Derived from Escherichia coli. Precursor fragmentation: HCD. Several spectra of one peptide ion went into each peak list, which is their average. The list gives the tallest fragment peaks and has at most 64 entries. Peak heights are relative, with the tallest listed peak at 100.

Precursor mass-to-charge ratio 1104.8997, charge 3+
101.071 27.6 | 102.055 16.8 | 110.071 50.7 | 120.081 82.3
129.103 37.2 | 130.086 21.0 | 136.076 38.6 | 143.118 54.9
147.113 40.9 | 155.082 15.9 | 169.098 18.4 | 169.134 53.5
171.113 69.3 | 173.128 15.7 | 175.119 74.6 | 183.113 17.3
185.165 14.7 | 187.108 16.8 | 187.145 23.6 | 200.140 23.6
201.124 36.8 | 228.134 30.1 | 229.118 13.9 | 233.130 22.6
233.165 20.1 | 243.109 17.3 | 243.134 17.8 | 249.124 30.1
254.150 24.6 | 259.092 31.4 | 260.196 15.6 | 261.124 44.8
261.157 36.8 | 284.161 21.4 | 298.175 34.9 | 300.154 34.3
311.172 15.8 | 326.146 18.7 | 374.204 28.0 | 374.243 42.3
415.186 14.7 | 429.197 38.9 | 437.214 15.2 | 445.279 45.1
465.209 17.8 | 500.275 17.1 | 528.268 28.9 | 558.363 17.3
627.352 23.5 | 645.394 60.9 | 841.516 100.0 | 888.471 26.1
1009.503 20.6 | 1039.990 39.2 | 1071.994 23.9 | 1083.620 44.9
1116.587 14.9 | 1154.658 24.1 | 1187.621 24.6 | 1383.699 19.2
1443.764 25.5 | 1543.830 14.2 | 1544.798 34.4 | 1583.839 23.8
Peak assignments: 147.113 -> y(1) +K, 260.196 -> y(2) +L, 374.243 -> y(3) +N, 445.279 -> y(4) +A, 558.363 -> y(5) +L, 645.394 -> y(6) +S, 841.516 -> y(8) +PV, 1083.620 -> y(11) +GGQ, 1154.658 -> y(12) +A, 1443.764 -> y(15) +SN[Deamidated]S, 1544.798 -> y(16) +T, 171.113 -> b(2) +GI, 300.154 -> b(3) +E, 429.197 -> b(4) +E, 528.268 -> b(5) +V, 129.103 -> y(1)-18, 130.086 -> y(1)-17, 143.118 -> a(2), 500.275 -> a(5), 243.109 -> int GGQ, 254.150 -> int VGP, 284.161 -> int PVS, 374.204 -> int PYI, 415.186 -> int EEVG, 101.071 -> imm. Q, 102.055 -> imm. E, 136.076 -> imm. Y
Assignment: GIEEVGPN[Deamidated]N[Deamidated]VPYIVATITSN[Deamidated]SAGGQPVSLANLK
Conf.: 90%
Modifications: deamidation on N8, deamidation on N9 and deamidation on N20
Chemical formula: C145H234N36O52
Explained intensity: 48%
Bond coverage: 15 of 32
From protein: Tryptophanase (tnaA, P0A853)